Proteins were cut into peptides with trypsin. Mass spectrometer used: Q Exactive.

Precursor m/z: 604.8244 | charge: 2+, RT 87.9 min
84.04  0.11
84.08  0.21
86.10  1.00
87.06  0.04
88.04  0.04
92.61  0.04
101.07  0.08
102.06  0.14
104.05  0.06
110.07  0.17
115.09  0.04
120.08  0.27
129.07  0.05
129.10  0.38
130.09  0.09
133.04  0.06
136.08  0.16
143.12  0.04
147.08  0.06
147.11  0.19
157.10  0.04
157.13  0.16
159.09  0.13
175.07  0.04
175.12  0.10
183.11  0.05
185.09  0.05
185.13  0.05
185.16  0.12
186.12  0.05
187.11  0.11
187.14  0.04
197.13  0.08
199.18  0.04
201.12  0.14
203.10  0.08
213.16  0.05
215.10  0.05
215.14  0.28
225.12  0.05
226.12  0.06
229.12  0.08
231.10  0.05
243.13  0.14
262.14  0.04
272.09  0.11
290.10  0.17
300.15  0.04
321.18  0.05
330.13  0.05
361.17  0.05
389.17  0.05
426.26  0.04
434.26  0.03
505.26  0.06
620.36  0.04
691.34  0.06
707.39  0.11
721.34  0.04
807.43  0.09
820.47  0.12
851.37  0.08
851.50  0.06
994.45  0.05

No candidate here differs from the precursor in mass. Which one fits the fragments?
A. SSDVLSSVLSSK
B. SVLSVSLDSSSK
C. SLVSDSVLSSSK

A, namely SSDVLSSVLSSK. b and y ion matches: 9 for A, 3 for B and 5 for C.

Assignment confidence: 0.99
Matched peaks:
mz,ion
84.08,imm(K-NH3)
86.10,imm(L/I)
88.04,imm(D)
129.10,y1-H2O
130.09,y1-NH3
147.08,a2
147.11,y1
175.07,b2
272.09,b3-H2O
290.10,b3
321.18,y3
361.17,a4
389.17,b4
434.26,y4
620.36,y6
707.39,y7
820.47,y8